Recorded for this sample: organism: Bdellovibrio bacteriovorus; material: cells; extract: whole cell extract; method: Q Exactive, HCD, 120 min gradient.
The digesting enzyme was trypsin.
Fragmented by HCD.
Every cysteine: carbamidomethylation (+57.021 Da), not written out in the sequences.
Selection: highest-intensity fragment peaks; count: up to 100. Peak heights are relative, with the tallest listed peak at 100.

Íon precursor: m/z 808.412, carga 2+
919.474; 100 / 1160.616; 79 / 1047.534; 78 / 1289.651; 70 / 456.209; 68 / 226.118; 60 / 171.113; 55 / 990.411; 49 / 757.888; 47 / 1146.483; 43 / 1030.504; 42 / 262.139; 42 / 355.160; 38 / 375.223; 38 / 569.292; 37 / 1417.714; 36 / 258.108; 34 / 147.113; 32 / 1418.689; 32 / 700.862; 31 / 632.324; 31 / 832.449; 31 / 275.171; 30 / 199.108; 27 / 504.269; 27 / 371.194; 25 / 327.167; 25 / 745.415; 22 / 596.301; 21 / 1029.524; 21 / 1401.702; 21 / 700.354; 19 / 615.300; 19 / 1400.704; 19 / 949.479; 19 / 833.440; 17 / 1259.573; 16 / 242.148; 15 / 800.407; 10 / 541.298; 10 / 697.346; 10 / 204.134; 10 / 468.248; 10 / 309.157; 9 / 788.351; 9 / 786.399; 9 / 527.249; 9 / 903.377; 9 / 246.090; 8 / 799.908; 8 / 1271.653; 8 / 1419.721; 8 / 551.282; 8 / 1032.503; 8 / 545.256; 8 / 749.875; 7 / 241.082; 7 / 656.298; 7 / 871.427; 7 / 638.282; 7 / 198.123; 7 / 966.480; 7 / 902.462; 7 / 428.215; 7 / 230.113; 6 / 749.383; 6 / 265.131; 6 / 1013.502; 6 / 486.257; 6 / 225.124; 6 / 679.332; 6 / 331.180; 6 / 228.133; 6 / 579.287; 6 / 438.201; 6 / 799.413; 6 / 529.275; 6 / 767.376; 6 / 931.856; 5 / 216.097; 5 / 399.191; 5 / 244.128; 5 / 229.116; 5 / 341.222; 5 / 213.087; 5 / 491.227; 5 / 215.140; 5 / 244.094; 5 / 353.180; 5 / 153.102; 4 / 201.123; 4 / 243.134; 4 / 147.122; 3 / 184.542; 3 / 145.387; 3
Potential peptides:
1. TPQELQSSLQELDK - 0.99
Formula: C68H114N18O27 | Cleavages seen: 13 of 13
Identified fragments:
mz,ion
147.113,y1
171.113,a2
198.123,int(PQ-CO)
199.108,b2
201.123,int(SL)
215.140,int(EL-CO)
216.097,int(QS)
225.124,int(EL-H2O)
226.118,int(PQ)
229.116,int(LD)
230.113,int(QE-CO)
242.148,int(LQ)
243.134,int(EL)
244.128,y2-H2O
258.108,int(QE)
262.139,y2
309.157,b3-H2O
327.167,b3
353.180,int(QEL-H2O)
355.160,int(PQE)
371.194,int(QEL)
375.223,y3
428.215,a4
438.201,b4-H2O
456.209,b4
468.248,int(PQEL)
486.257,y4-H2O
504.269,y4
541.298,a5
551.282,b5-H2O
569.292,b5
596.301,int(PQELQ)
615.300,y5-NH3
632.324,y5
697.346,b6
700.354,y12-H2O²⁺
745.415,y6
749.383,y13-NH3²⁺
757.888,y13²⁺
799.413,parent-H2O²⁺
799.908,parent-NH3²⁺
800.407,parent-NH3²⁺ isotope
832.449,y7
919.474,y8
966.480,b9-H2O
1029.524,y9-H2O
1030.504,y9-NH3
1047.534,y9
1160.616,y10
1271.653,y11-H2O
1289.651,y11
1400.704,y12-NH3
1401.702,y12-NH3 isotope
1417.714,y12